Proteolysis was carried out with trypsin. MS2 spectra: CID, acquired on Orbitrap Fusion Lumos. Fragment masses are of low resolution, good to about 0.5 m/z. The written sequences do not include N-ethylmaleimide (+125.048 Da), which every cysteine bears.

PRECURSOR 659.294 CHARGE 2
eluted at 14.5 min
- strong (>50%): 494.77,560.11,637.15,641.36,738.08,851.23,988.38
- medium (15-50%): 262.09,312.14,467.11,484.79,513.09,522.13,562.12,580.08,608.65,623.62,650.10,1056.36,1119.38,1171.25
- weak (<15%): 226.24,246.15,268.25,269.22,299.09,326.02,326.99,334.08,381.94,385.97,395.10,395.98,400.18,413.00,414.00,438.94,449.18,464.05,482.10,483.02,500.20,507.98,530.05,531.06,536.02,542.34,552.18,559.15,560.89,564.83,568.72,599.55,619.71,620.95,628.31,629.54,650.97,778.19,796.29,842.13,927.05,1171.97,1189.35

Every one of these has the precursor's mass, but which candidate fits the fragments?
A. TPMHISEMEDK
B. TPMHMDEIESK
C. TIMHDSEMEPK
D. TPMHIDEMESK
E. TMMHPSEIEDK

A
Matching the b and y ions to the spectrum gives 19 for A, 10 for B, 4 for C, 14 for D and 6 for E.

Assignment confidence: 0.99
Interpreted peaks:
| m/z | ion |
|---|---|
| 262.09 | y2 |
| 522.13 | y4 |
| 326.02 | y5^2+ |
| 738.08 | y6 |
| 851.23 | y7 |
| 988.38 | y8 |
| 494.77 | y8^2+ |
| 1119.38 | y9 |
| 560.11 | y9^2+ |
| 608.65 | y10^2+ |
| 467.11 | b4 |
| 580.08 | b5 |
| 334.08 | b6^2+ |
| 796.29 | b7 |
| 1056.36 | b9 |
| 1171.25 | b10 |
| 312.14 | b3-H2O |
| 449.18 | b4-H2O |
| 562.12 | b5-H2O |
| 778.19 | b7-H2O |
| 552.18 | a5 |
| 650.10 | p-H2O^2+ |